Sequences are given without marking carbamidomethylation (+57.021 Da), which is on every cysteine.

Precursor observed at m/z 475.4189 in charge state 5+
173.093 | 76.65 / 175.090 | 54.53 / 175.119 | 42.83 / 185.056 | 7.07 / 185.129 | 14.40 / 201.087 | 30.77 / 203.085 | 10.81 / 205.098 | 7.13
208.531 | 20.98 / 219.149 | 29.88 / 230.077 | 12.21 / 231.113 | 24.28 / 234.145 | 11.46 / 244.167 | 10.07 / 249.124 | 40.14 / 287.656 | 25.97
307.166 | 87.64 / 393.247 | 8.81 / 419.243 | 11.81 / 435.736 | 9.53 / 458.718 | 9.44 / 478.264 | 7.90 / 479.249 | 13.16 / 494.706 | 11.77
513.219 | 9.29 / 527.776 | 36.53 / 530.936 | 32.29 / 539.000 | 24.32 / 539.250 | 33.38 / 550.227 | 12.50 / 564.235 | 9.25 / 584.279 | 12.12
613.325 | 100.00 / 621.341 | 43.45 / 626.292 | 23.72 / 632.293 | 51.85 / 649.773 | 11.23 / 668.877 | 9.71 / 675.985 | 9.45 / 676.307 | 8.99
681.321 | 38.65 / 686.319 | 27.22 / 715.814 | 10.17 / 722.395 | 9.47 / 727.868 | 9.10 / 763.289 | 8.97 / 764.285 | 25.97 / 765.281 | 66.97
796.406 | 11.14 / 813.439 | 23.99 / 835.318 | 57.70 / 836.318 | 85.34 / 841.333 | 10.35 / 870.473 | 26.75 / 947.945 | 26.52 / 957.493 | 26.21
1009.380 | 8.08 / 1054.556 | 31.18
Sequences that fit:
1) MAEFGSCHRNEPSGSLHGLMR - 99%
Modified residues: only the fixed ones; Molecular formula: C97H153N33O31S3; Theoretical neutral mass: 2372.0572 Da; Cleavages seen: 12 of 20; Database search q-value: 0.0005; Neutral mass: 2372.058 Da
Assignments: y5 613.325, y5^2+ 307.166, AE-28 internal 173.093, a2 175.090, y17^3+ 632.293, y1 175.119, y18^3+ 681.321, y10^2+ 527.776, y14^3+ 530.936, y10 1054.556, AE internal 201.087, y17^2+ 947.945, y9 957.493, y7 813.439, y9^2+ 479.249, y15^3+ 584.279, y3 419.243, y7-17 796.406, b2 203.085, y8^2+ 435.736, FG internal 205.098

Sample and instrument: Enzyme: trypsin. Mass spectrometer Q Exactive, fragmentation HCD.